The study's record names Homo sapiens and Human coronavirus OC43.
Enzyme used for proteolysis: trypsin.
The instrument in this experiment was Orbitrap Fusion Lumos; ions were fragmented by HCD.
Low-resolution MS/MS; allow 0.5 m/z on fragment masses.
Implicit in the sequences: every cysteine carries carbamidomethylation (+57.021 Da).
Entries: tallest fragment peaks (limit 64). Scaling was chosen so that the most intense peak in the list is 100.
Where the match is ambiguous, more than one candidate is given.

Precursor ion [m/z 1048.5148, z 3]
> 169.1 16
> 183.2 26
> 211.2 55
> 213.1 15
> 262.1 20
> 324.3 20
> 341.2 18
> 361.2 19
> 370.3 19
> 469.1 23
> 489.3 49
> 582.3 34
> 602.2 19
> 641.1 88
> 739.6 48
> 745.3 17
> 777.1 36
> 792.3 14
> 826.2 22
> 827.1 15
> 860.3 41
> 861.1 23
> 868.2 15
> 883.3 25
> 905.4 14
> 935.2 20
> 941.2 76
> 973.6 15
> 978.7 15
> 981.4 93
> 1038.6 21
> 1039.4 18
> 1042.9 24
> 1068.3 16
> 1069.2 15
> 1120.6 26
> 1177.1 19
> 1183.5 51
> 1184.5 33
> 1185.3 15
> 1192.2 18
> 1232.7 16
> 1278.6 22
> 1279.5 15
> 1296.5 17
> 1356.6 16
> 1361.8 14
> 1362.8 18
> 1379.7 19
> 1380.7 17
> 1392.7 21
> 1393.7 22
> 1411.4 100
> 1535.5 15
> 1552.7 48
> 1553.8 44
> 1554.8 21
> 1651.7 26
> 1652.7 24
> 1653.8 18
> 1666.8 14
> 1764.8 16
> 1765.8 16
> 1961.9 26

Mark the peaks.
183.2 -> a2; 211.2 -> b2; 262.1 -> y2; 324.3 -> b3; 361.2 -> y3; 370.3 -> y6^2; 489.3 -> y4; 602.2 -> y5; 641.1 -> b11^2; 739.6 -> y6; 777.1 -> y12^2; 792.3 -> b7; 826.2 -> y13^2; 883.3 -> y14^2; 905.4 -> b8; 941.2 -> y23^3; 978.7 -> y24^3; 981.4 -> y16^2; 1038.6 -> y17^2; 1042.9 -> precursor-H2O^3; 1183.5 -> b10; 1184.5 -> b10+i; 1278.6 -> y10; 1279.5 -> y10+i; 1361.8 -> b12-H2O; 1379.7 -> b12; 1380.7 -> b12+i; 1392.7 -> y11; 1393.7 -> y11+i; 1552.7 -> y12; 1553.8 -> y12+i; 1651.7 -> y13; 1652.7 -> y13+i; 1764.8 -> y14; 1765.8 -> y14+i

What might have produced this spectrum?
1) LPIPDQQLYDPVLVCNSCYEHIQVSR (firm)